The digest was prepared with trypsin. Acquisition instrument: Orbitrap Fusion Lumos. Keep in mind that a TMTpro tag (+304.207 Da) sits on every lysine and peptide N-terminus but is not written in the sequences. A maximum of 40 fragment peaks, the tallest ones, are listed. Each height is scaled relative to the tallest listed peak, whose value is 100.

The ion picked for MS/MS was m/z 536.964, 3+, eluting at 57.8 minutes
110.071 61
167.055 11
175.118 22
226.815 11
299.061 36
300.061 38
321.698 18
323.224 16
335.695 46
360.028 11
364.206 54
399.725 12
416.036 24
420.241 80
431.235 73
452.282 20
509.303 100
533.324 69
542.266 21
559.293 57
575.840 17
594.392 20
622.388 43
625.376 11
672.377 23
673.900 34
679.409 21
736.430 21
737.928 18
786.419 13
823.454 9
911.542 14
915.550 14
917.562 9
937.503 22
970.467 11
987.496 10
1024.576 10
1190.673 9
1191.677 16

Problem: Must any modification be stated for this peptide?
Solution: No, none to report.

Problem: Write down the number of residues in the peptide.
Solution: The peptide is 13 residues long.

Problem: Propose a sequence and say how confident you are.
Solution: FGIGGSNLQGAQR
Estimated probability: 99%

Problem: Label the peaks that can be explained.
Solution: 509.303: b2; 431.235: y4; 559.293: y5; 622.388: b3; 672.377: y6; 175.118: y1; 937.503: b7; 542.266: y5-NH3; 736.430: b5; 679.409: b4; 594.392: a3; 452.282: b1; 786.419: y7; 970.467: y10-NH3; 987.496: y10; 823.454: b6

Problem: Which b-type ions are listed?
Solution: b1, b2, b3, b4, b5, b6 and b7.